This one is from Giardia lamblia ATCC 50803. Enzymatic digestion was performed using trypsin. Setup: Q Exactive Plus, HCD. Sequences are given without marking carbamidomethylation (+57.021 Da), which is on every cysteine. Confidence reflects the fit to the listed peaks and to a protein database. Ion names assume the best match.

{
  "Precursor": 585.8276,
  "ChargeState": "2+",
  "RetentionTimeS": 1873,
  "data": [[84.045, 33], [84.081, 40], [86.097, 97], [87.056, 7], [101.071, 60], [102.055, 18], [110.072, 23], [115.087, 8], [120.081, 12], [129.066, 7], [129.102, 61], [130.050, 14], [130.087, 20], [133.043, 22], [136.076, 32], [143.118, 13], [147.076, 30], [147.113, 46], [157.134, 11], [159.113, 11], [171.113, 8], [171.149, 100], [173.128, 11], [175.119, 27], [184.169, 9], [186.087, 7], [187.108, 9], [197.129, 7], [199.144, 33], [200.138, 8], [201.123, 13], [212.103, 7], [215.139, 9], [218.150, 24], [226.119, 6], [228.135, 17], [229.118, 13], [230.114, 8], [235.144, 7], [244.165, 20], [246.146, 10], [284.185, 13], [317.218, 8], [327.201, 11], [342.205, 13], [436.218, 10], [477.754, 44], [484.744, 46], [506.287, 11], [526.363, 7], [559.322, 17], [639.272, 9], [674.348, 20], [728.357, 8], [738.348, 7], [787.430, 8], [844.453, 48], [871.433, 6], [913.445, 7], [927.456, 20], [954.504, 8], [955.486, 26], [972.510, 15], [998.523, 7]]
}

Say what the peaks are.
y1 147.11, y2 218.15, y3 317.22, y5 559.32, y6 674.35, y7 787.43, y8 844.45, y9 972.51, b2 199.14, b3 327.20, y1-H2O 129.10, y1-NH3 130.09, y2-H2O 200.14, y2-NH3 201.12, y9-H2O 954.50, y9-NH3 955.49, y9-H2O²⁺ 477.75, a2 171.15, internal-GL-CO 143.12, internal-GL 171.11, internal-QG 186.09, internal-VQ 228.14, internal-LD 229.12, Imm-Q-NH3 84.05, Imm-K-NH3 84.08, Imm-L/I 86.10, Imm-N 87.06, Imm-Q 101.07

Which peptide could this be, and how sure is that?
VVQGLDNQVAK [0.99]

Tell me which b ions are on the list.
b2 and b3.

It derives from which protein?
CCAAT-box-binding transcription factor (GL50803_00101594, A8BGN3, Giardia intestinalis), residues 446 to 456.

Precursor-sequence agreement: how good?
The computed m/z is 585.8275; the error is therefore +0.2 ppm.